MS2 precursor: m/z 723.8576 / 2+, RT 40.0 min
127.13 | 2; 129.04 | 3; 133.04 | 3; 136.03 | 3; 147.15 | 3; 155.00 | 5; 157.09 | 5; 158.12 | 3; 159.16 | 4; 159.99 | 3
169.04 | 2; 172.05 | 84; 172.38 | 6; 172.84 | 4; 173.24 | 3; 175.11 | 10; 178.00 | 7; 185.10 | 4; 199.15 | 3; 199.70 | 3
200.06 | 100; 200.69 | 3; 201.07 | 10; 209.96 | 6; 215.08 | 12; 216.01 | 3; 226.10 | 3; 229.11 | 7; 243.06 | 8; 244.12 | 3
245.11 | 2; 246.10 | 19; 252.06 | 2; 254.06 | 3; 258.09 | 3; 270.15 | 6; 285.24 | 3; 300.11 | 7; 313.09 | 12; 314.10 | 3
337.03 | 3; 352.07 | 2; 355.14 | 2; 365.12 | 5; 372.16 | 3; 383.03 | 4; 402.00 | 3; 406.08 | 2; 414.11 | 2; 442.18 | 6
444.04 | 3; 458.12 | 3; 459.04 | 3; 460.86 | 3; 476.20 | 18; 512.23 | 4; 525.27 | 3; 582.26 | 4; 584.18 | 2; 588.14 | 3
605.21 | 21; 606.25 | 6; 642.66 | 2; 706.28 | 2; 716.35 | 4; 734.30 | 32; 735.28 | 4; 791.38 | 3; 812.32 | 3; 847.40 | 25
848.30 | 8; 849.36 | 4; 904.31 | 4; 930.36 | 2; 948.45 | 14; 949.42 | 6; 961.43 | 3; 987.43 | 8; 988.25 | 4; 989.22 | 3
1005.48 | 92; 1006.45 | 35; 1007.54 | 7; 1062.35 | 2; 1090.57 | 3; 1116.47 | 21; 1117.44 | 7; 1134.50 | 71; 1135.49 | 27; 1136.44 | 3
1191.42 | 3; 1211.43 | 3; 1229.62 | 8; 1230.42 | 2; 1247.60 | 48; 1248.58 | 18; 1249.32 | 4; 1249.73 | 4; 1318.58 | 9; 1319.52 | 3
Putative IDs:
  (cam)-AALEGTLEETEAR | 90%
Theoretical neutral mass: 1445.6998 Da
Mass error: +0.6 ppm
Matched intensity: 75%
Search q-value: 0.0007
Precursor neutral mass: 1445.701 Da
Stretches of unproven order: T10-E11
Fragment ions: 129.04 = b1, 157.09 = y1-18, 172.05 = a2, 175.11 = y1, 200.06 = b2, 229.11 = y2-17, 246.10 = y2, 285.24 = a3, 313.09 = b3, 414.11 = a4, 442.18 = b4, 476.20 = y4, 582.26 = b6-18, 605.21 = y5, 606.25 = y5 iso1, 716.35 = y6-18, 734.30 = y6, 735.28 = y6 iso1, 847.40 = y7, 848.30 = y7 iso1, 930.36 = y8-18, 948.45 = y8, 949.42 = y8 iso1, 987.43 = y9-18, 988.25 = y9-18 iso1, 1005.48 = y9, 1006.45 = y9 iso1, 1116.47 = y10-18, 1134.50 = y10, 1135.49 = y10 iso1, 1229.62 = y11-18, 1230.42 = y11-18 iso1, 1247.60 = y11, 1248.58 = y11 iso1, 1318.58 = y12, 1319.52 = y12 iso1

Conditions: The proteins underwent trypsin digestion. Dissociation method: HCD. MS2 resolution: low (0.5 m/z tolerance).